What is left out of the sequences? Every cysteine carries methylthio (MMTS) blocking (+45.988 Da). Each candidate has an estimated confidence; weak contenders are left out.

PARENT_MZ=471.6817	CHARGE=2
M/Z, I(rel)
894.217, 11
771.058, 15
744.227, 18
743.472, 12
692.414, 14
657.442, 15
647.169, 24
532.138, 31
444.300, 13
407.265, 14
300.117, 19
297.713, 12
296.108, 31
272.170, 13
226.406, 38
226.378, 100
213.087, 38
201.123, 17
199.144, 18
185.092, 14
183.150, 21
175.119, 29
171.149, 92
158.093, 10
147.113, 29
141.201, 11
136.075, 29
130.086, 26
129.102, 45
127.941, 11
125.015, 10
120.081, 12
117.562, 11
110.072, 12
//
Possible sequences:
  VVPDSCCK [confident, 99%]
PTMs: only the fixed ones
Calculated mass: 941.3479 Da
Backbone bonds with an ion: 5 of 7
Protein: CD151 antigen (CD151, P48509)
Organism: Homo sapiens
Fragment ions: 147.113 y1, 296.108 y2, 532.138 y4, 647.169 y5, 744.227 y6, 199.144 b2, 129.102 y1-H2O, 130.086 y1-NH3, 171.149 a2, 300.117 internal PDS

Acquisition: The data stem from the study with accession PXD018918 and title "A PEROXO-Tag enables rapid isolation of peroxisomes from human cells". The sample comes from Homo sapiens. Sample conditions: strain: HEK293T; material: whole-cell lysate; extract: none (whole-cell digest); pool: Control-PEROXO and HA-PEROXO cells combined, high pH fractionated. The digest was prepared with trypsin. Instrument of acquisition: Q Exactive HF-X.